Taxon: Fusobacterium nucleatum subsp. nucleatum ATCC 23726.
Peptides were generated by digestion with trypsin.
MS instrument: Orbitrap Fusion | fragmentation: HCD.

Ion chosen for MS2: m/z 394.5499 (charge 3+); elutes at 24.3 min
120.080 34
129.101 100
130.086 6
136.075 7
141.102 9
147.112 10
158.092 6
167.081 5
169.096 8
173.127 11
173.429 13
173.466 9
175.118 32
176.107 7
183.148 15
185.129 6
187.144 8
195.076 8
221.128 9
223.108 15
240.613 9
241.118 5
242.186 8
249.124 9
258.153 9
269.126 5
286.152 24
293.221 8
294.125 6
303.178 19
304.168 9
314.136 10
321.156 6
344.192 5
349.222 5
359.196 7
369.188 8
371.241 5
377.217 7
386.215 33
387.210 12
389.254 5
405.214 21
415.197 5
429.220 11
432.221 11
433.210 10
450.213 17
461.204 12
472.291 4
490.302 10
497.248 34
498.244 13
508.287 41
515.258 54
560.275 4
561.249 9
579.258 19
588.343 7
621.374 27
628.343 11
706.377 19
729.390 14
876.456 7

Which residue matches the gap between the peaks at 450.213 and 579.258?
The gap amounts to 129.045; the matching residue is glutamate (E) at residue mass 129.043.

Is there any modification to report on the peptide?
Yes, namely oxidation on M7.

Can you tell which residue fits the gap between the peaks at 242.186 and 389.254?
The distance between the peaks is 147.068, which fits the residue mass of phenylalanine (F), 147.068.

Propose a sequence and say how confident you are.
- LKFTIEM(+15.99)QR 0.99

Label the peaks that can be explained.
y1 at 175.118 | y2 at 303.178 | y3 at 450.213 | y4 at 579.258 | b2 at 242.186 | b3 at 389.254 | b4 at 490.302 | y1-NH3 at 158.092 | y2-NH3 at 286.152 | y3-CH4SO at 386.215 | y4-CH4SO at 515.258 | y4-H2O at 561.249 | y5-CH4SO at 628.343 | y6-CH4SO at 729.390 | y7-CH4SO at 876.456 | b3-H2O at 371.241 | b4-H2O at 472.291 | internal KFT at 377.217 | Imm-F at 120.080

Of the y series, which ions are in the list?
y1, y2, y3 and y4.

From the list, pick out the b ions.
b2, b3 and b4.

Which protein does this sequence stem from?
DNA integrity scanning protein DisA (disA, Q8RGW9), residues 341 to 349.